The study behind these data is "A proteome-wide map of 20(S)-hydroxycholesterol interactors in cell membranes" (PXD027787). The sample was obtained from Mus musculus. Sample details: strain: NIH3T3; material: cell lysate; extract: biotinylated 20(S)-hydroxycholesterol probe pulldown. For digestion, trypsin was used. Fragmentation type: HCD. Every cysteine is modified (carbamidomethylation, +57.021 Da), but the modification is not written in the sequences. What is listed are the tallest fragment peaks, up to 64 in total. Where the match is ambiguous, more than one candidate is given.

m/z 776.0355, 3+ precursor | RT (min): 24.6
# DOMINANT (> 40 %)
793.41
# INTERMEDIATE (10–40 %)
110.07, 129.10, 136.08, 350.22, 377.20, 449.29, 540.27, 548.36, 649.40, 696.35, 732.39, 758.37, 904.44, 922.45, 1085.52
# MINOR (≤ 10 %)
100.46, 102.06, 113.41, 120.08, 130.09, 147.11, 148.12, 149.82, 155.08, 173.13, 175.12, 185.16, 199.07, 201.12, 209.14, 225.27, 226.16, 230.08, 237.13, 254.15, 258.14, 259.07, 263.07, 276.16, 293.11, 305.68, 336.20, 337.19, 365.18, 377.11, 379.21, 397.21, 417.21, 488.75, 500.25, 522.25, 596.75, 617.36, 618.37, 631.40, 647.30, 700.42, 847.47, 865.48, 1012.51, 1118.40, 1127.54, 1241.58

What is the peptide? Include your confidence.
- VIHVVTSEM(+15.99)DNYEPGVYTEK [firm, 99%]

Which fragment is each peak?
102.06: Imm-E, 110.07: Imm-H, 129.10: y1-H2O, 130.09: y1-NH3, 136.08: Imm-Y, 147.11: y1, 155.08: internal-PG, 173.13: internal-VT-CO, 185.16: a2, 201.12: internal-VT, 209.14: internal-HV-CO, 230.08: internal-DN, 237.13: internal-HV, 254.15: internal-PGV, 258.14: y2-H2O, 263.07: internal-M(+15.99)D, 276.16: y2, 293.11: internal-YE, 336.20: internal-HVV, 350.22: b3, 377.11: internal-M(+15.99)DN, 377.20: y3, 397.21: y7++, 417.21: internal-PGVY, 449.29: b4, 522.25: y4-H2O, 540.27: y4, 548.36: b5, 631.40: b6-H2O, 647.30: internal-PGVYTE, 649.40: b6, 696.35: y6, 793.41: y7, 847.47: b8-H2O, 865.48: b8, 904.44: y8-H2O, 922.45: y8, 1012.51: b9, 1085.52: y9, 1127.54: b10, 1241.58: b11